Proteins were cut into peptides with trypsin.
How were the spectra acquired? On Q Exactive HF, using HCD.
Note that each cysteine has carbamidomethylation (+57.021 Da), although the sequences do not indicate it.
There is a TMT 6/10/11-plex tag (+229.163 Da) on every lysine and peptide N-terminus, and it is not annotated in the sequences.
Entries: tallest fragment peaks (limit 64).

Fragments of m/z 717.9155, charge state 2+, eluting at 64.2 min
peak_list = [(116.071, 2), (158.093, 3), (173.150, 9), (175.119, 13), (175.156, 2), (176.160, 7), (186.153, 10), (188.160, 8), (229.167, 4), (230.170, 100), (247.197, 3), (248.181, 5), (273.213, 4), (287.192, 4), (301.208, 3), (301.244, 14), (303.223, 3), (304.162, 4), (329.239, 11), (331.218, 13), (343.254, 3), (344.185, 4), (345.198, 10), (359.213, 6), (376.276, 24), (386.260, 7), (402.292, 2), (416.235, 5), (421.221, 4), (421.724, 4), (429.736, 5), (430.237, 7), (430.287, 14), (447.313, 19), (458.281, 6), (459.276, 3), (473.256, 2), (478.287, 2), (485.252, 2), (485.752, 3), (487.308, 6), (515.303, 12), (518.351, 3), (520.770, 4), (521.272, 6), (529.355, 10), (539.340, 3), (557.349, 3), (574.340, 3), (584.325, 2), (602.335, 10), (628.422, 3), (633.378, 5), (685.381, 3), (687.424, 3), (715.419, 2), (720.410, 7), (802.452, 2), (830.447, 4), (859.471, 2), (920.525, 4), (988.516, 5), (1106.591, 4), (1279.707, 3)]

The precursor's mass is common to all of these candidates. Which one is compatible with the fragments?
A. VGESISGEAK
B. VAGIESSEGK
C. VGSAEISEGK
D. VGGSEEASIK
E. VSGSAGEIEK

A

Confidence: 99%
Ion assignments: 376.276 (y1), 447.313 (y2), 633.378 (y4), 720.410 (y5), 920.525 (y7), 1106.591 (y9), 329.239 (b1), 386.260 (b2), 515.303 (b3), 602.335 (b4), 715.419 (b5), 802.452 (b6), 859.471 (b7), 988.516 (b8), 430.287 (y2-17), 584.325 (b4-18), 301.244 (a1), 487.308 (a3), 574.340 (a4), 687.424 (a5), 230.170 (whole tag)